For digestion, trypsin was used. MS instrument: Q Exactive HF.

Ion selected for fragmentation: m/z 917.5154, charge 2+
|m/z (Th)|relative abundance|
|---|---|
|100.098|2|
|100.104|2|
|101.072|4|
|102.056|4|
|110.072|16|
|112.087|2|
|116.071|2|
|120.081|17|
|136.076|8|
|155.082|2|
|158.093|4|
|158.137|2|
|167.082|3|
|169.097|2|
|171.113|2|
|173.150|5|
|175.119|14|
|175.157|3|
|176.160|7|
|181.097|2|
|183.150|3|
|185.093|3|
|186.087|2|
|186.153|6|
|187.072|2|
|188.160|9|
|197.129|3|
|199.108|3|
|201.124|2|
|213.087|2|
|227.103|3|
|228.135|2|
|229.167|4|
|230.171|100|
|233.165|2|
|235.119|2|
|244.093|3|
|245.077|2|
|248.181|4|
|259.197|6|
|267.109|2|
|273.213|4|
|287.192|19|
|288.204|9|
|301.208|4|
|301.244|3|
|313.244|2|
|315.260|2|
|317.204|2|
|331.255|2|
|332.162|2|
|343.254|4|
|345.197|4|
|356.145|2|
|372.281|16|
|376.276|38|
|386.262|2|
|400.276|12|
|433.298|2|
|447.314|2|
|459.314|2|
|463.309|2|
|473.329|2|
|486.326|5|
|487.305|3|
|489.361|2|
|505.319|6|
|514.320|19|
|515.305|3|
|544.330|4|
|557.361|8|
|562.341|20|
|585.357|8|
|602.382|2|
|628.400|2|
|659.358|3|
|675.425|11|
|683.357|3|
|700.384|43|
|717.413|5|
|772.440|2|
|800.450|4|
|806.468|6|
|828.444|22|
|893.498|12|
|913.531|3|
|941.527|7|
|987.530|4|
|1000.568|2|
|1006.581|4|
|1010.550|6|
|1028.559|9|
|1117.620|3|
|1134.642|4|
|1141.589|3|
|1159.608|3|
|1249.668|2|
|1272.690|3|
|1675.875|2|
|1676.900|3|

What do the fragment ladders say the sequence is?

With m/z 917.5154 and charge 2+, the precursor has a neutral mass of 1833.016 Da.

y ions: C-terminus first, starting mass water plus a proton (19.018):
y1 376.276: +357.258 = K(+229.16)
y2 505.319: +129.043 = E
y3 562.341: +57.022 = G
y4 675.425: +113.084 = L/I
y5 806.468: +131.043 = M
y6 893.498: +87.030 = S
y7 1006.581: +113.083 = L/I
y8 1134.642: +128.061 = Q
y9 1249.668: +115.026 = D
From the final y ion to the full peptide (MH+): 584.36 = residues left unassigned

b-ion ladder, read starting at the N-terminus, from a single proton (1.007):
b1 287.192: +286.185 = G with the terminal +229.16
b2 400.276: +113.084 = L/I
b3 514.320: +114.044 = N
b4 585.357: +71.037 = A
b5 700.384: +115.027 = D
b6 828.444: +128.060 = Q
b7 941.527: +113.083 = L/I
b8 1028.559: +87.032 = S
b9 1159.608: +131.049 = M
b10 1272.690: +113.082 = L/I
Beyond the last b ion, up to the whole peptide (MH+, less water): 543.32 = possibly K(+229.16) + W (order not shown)

The peptide (+229.16)-GLNADQLSMLGEK(+229.16) is the match, with a theoretical mass of 1833.007 Da. The mass differences alone cannot distinguish L from I.

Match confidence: confident
What each peak is: imm. Q (101.07); imm. E (102.06); internal NA-CO (158.09); internal LG (171.11); internal NA (186.09); internal AD (187.07); internal LS (201.12); internal LN (228.14); cleaved tag (230.17); internal DQ (244.09); a1 (259.20); b1 (287.19); internal LSM (332.16); a2 (372.28); y1 (376.28); b2 (400.28); a3 (486.33); y2-H2O (487.31); y2 (505.32); b3 (514.32); y3-H2O (544.33); a4 (557.36); y3 (562.34); b4 (585.36); y4 (675.43); b5-NH3 (683.36); b5 (700.38); a6 (800.45); y5 (806.47); b6 (828.44); y6 (893.50); a7 (913.53); b7 (941.53); a8 (1000.57); y7 (1006.58); b8-H2O (1010.55); b8 (1028.56); y8-NH3 (1117.62); y8 (1134.64); b9-H2O (1141.59); b9 (1159.61); y9 (1249.67); b10 (1272.69)